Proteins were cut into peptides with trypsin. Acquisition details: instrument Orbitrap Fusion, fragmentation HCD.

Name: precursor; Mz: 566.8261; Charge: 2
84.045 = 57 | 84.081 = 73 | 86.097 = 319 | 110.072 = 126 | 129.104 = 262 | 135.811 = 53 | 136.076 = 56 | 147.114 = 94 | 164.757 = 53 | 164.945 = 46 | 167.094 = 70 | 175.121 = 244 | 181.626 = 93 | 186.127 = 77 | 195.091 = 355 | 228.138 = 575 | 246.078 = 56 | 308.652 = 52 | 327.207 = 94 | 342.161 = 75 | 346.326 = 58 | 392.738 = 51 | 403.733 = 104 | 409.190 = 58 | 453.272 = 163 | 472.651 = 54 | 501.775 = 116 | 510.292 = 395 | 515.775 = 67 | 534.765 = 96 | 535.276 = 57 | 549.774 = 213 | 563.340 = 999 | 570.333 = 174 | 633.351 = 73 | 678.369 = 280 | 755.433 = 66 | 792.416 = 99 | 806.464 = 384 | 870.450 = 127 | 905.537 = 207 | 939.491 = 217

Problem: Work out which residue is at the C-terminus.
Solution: R, arginine.

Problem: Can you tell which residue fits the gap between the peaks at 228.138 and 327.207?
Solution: Peak-to-peak difference 99.069; matches valine (V), residue mass 99.068.

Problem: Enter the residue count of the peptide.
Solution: The peptide has 9 residues.

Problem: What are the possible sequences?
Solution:
* INVKDPYKR (99%)

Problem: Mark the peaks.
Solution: 563.34 is y4 | 228.14 is b2 | 510.29 is y8^2 | 806.46 is y6 | 86.10 is imm L/I | 678.37 is y5 | 175.12 is y1 | 905.54 is y7 | 570.33 is b5 | 453.27 is y7^2 | 501.78 is y8-17^2 | 403.73 is y6^2 | 327.21 is b3 | 84.08 is imm K-17 | 136.08 is imm Y